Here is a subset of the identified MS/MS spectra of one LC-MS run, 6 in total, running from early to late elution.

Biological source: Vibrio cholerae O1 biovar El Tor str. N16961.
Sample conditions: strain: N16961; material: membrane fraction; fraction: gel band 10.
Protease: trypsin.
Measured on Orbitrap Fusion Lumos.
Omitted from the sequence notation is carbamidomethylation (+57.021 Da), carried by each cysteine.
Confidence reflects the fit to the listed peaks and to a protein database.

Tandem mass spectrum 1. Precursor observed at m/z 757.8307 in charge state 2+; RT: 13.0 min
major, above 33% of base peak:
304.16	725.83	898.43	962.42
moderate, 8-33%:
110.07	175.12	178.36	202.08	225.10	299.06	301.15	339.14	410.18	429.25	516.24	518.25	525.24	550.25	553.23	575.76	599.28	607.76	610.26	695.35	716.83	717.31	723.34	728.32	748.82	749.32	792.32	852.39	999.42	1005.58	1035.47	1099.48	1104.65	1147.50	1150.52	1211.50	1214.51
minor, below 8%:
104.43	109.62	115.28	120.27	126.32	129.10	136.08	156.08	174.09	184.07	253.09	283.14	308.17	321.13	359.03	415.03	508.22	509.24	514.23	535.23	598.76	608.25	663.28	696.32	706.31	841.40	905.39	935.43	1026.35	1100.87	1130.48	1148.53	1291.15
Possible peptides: {"NSVDHGIEM(ox)PDER": "secure"}
Modified residues: oxidation on M9 | Chemical formula: C60H95N19O25S | Share of listed intensity explained: 76% | Protein match: Chemotaxis protein CheA (VC_2063, Q9KQD7) | Order not fixed by the main ion series: N1-S2, P10-D11
Peak labels: H immonium = 110.07; a(2) = 174.09; y(1) = 175.12; b(2)-H2O = 184.07; b(2) = 202.08; internal-DH-CO = 225.10; internal-DH = 253.09; b(3)-H2O = 283.14; b(3) = 301.15; y(2) = 304.16; internal-HGI = 308.17; y(4) = 516.24; y(9)-CH4SO^2+ = 518.25; a(5) = 525.24; b(5)-H2O = 535.23; y(9)^2+ = 550.25; b(5) = 553.23; y(10)-CH4SO^2+ = 575.76; y(10)-H2O^2+ = 598.76; y(5)-CH4SO = 599.28; y(10)^2+ = 607.76; b(6) = 610.26; y(5) = 663.28; a(7) = 695.35; b(7)-NH3 = 706.31; b(7) = 723.34; parent-CH4SO^2+ = 725.83; y(6)-CH4SO = 728.32; parent-H2O^2+ = 748.82; parent-NH3^2+ = 749.32; y(6) = 792.32; y(7)-CH4SO = 841.40; b(8) = 852.39; y(8)-CH4SO = 898.43; y(7) = 905.39; y(8) = 962.42; b(9) = 999.42; y(9) = 1099.48; b(11)-CH4SO = 1147.50; y(10)-CH4SO = 1150.52; b(11) = 1211.50; y(10) = 1214.51

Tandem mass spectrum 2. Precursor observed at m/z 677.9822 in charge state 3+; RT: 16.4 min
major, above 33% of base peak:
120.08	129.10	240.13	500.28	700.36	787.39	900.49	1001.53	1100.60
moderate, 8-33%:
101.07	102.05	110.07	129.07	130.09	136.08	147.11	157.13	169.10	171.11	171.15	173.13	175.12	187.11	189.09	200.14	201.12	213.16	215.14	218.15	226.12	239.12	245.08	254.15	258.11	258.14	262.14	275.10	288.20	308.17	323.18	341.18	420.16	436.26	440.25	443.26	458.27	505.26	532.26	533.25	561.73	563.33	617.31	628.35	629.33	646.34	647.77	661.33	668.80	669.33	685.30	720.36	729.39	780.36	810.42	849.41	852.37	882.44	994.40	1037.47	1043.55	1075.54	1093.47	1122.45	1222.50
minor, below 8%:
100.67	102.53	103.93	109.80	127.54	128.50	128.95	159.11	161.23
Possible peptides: {"QGHNILFEDEESQDKDK": "secure"}
Modified residues: none | Chemical formula: C85H130N24O34 | Share of listed intensity explained: 27% | Protein match: FixS-related protein (VC_1436, Q9KS25) | Order not fixed by the main ion series: Q1-L6, D9-E10, S12-Q13, D14-K15
Peak labels: a(1) = 101.07; E immonium = 102.05; H immonium = 110.07; F immonium = 120.08; y(1)-H2O = 129.10; y(1)-NH3 = 130.09; y(1) = 147.11; y(3)-NH3^2+ = 187.11; y(2) = 262.14; b(6)-H2O^2+ = 323.18; b(4)-NH3 = 420.16; y(4) = 505.26; b(5)-H2O = 532.26; b(5)-NH3 = 533.25; b(6)-NH3 = 646.34; y(11)^2+ = 685.30; y(6) = 720.36; b(7) = 810.42; y(7) = 849.41; b(9)-NH3 = 1037.47; y(9) = 1093.47; y(10) = 1222.50

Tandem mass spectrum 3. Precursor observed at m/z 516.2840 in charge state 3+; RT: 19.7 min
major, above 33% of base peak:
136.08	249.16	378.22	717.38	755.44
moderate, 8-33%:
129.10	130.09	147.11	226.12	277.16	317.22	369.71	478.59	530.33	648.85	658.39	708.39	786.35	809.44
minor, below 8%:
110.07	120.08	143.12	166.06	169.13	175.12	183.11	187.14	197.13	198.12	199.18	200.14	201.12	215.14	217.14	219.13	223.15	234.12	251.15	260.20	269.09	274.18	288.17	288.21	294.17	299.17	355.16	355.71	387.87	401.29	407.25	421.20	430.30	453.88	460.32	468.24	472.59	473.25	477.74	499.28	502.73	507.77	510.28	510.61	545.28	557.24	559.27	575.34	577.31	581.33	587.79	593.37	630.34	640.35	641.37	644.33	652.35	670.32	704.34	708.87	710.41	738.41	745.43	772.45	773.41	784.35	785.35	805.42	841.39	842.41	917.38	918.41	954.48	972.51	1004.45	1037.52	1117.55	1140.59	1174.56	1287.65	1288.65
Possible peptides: {"IHRPAYTDYIGIK": "secure"}
Modified residues: none | Chemical formula: C72H111N19O19 | Share of listed intensity explained: 38% | Protein match: Uncharacterized protein (VC_1492, Q9KRZ1) | Order not fixed by the main ion series: P4-A5
Peak labels: H immonium = 110.07; y(1)-H2O = 129.10; y(1)-NH3 = 130.09; Y immonium = 136.08; y(1) = 147.11; a(2) = 223.15; b(2) = 251.15; y(2) = 260.20; b(5)^2+ = 288.17; y(3) = 317.22; b(6)^2+ = 369.71; b(3) = 407.25; y(4) = 430.30; b(8)^2+ = 477.74; y(12)^3+ = 478.59; parent-H2O^3+ = 510.28; parent-NH3^3+ = 510.61; b(9)^2+ = 559.27; b(5) = 575.34; y(5) = 593.37; b(11)^2+ = 644.33; y(11)^2+ = 648.85; y(6) = 708.39; y(12)-NH3^2+ = 708.87; a(6) = 710.41; y(12)^2+ = 717.38; b(6) = 738.41; y(7) = 809.44; b(8) = 954.48; y(8) = 972.51; b(9) = 1117.55; y(10) = 1140.59; b(11) = 1287.65; b(11) 13C = 1288.65
Likely also present: YLPQEIIR/2 at m/z 516.30, with y(1) = 175.12; b(2) = 277.16; y(3) = 401.29; y(4) = 530.33; y(5) = 658.39; y(6) = 755.44

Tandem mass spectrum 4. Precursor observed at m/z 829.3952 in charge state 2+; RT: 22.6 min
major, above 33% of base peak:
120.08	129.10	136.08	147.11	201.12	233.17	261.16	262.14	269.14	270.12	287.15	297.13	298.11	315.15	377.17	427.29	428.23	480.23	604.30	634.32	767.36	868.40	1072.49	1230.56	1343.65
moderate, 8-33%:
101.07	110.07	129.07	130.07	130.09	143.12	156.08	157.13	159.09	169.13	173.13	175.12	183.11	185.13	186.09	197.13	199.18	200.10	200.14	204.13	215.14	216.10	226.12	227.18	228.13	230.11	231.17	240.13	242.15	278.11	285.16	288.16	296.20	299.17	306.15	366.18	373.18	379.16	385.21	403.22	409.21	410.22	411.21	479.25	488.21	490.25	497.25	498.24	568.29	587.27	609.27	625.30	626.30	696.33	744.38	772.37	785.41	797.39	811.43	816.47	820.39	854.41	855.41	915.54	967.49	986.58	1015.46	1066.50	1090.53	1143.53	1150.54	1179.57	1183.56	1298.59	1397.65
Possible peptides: {"QWLSAGFTYNIDDK": "secure"}
Modified residues: none | Chemical formula: C76H108N18O24 | Share of listed intensity explained: 56% | Protein match: Long-chain fatty acid transport protein (VC_1043, Q9KT62) | Order not fixed by the main ion series: Q1-W2
Peak labels: a(1) = 101.07; F immonium = 120.08; internal-AG = 129.07; y(1)-H2O = 129.10; y(1)-NH3 = 130.09; Y immonium = 136.08; y(1) = 147.11; W immonium = 159.09; internal-LS-CO = 173.13; internal-LS-H2O = 183.11; internal-NI-CO = 200.14; internal-LS = 201.12; internal-SAG = 216.10; internal-NI = 228.13; y(2) = 262.14; internal-YN = 278.11; a(2) = 287.15; b(2)-H2O = 297.13; b(2)-NH3 = 298.11; internal-GFT = 306.15; b(2) = 315.15; y(3) = 377.17; internal-TYN = 379.16; b(3)-H2O = 410.22; b(3)-NH3 = 411.21; b(3) = 428.23; y(4) = 490.25; b(4)-H2O = 497.25; b(4)-NH3 = 498.24; b(5)-H2O = 568.29; y(5)-NH3 = 587.27; y(5) = 604.30; b(6)-H2O = 625.30; b(6)-NH3 = 626.30; y(6) = 767.36; b(7)-H2O = 772.37; parent-H2O^2+ = 820.39; y(7) = 868.40; y(8) = 1015.46; y(9) = 1072.49; y(10) = 1143.53; b(10)-H2O = 1150.54; y(11) = 1230.56; y(12) = 1343.65

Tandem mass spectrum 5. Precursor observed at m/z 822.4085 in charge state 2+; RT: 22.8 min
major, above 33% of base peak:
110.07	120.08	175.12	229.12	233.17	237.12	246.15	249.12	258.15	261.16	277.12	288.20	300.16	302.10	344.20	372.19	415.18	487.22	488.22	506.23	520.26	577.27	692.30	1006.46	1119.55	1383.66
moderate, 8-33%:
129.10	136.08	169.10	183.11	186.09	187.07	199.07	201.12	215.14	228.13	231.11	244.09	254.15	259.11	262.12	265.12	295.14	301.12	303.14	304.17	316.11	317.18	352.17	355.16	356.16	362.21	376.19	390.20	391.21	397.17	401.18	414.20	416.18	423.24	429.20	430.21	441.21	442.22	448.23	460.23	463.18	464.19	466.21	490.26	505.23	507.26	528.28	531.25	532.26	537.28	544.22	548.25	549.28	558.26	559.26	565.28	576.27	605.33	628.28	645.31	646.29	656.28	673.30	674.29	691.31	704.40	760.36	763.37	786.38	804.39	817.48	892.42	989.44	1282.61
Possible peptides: {"FITYLNECLSDIR": "secure"}
Modified residues: only the fixed ones | Chemical formula: C73H114N18O23S | Share of listed intensity explained: 28% | Protein match: Acetyltransferase component of pyruvate dehydrogenase complex (VC_2413, Q9KPF5) | Order not fixed by the main ion series: F1-I2, C8-L9, S10-D11
Peak labels: F immonium = 120.08; Y immonium = 136.08; y(1) = 175.12; a(2) = 233.17; b(2) = 261.16; y(2) = 288.20; b(3)-H2O = 344.20; b(3) = 362.21; y(4) = 490.26; b(4)-H2O = 507.26; y(6) = 763.37; y(7) = 892.42; y(8)-NH3 = 989.44; y(8) = 1006.46; y(9) = 1119.55; y(10) = 1282.61; y(11) = 1383.66

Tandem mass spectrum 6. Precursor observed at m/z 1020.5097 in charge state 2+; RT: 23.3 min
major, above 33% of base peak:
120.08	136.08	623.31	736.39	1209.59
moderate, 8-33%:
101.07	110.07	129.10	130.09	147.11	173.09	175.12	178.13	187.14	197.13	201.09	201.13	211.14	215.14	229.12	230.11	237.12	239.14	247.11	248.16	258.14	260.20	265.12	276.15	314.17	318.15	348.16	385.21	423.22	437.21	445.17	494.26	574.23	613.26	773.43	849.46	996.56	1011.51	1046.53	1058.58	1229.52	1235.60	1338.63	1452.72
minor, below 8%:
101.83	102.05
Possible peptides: {"DLVNFLEYSGEPMKLER": "probable"}
Modified residues: none | Chemical formula: C91H142N22O29S | Share of listed intensity explained: 29% | Protein match: Ubiquinol--cytochrome c reductase, cytochrome c1 (VC_0575, Q9KUE6) | Order not fixed by the main ion series: D1-L2, V3-L6, S9-E11, P12-E16
Peak labels: E immonium = 102.05; F immonium = 120.08; Y immonium = 136.08; y(1) = 175.12; a(2) = 201.13; b(2) = 229.12; y(6) = 773.43; y(9) = 1046.53; y(10) = 1209.59; y(11) = 1338.63